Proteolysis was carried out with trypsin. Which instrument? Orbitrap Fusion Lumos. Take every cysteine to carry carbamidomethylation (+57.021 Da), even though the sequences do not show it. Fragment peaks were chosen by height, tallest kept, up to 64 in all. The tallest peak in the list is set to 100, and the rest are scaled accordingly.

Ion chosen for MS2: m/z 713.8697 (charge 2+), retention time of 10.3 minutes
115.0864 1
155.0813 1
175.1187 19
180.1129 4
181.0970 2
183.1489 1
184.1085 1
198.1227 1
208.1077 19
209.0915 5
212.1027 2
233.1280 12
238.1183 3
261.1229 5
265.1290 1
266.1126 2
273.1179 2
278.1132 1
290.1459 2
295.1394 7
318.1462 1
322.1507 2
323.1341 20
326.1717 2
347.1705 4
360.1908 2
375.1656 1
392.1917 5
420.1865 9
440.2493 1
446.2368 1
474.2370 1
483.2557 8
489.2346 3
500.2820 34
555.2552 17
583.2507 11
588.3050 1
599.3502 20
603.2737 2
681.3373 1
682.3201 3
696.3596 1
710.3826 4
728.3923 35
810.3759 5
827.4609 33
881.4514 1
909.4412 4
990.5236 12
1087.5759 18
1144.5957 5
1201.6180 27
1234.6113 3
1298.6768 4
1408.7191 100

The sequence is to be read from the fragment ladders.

A precursor at m/z 713.8697 with charge 2+ means a neutral mass of 1425.725 Da.

Starting from water plus a proton (19.018), the y series reads from the C-terminus:
y1 175.1187: +156.1009 = R
y2 290.1459: +115.0272 = D
y4 500.2820: +210.1361 = tentatively L/I + P, order unknown
y5 599.3502: +99.0682 = V
y6 728.3923: +129.0421 = E
y7 827.4609: +99.0686 = V
y8 990.5236: +163.0627 = Y
y9 1087.5759: +97.0523 = P
y10 1144.5957: +57.0198 = G
y11 1201.6180: +57.0223 = G
y12 1298.6768: +97.0588 = P
Last y ion to MH+: 128.06 = Q

Result: QPGGPYVEV{210.1361}DR, incomplete where a mass is shown.

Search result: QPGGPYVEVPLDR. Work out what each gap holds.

Gap 210.1361 -> PL (210.137)
The peptide's calculated mass is 1425.725 Da.

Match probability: 99%
Interpreted peaks: y1 (175.1187); y2 (290.1459); y4 (500.2820); y5 (599.3502); y6 (728.3923); y7 (827.4609); y8 (990.5236); y9 (1087.5759); y10 (1144.5957); y11 (1201.6180); y12 (1298.6768); y2-NH3 (273.1179); y4-NH3 (483.2557); y6-H2O (710.3826); b2-H2O (208.1077); b2-NH3 (209.0915); b3-H2O (265.1290); b3-NH3 (266.1126); b4-H2O (322.1507); b4-NH3 (323.1341); b5-NH3 (420.1865); b6-NH3 (583.2507); b7-H2O (681.3373); b7-NH3 (682.3201); b8-H2O (810.3759); b9-H2O (909.4412); b12-H2O (1234.6113); a2 (198.1227); int. PG (155.0813); int. PGG (212.1027); int. PY-CO (233.1280); int. PY (261.1229); int. GPY (318.1462); int. EVP (326.1717); int. PYV (360.1908); int. GGPY (375.1656); int. PYVE (489.2346); int. PYVEV (588.3050)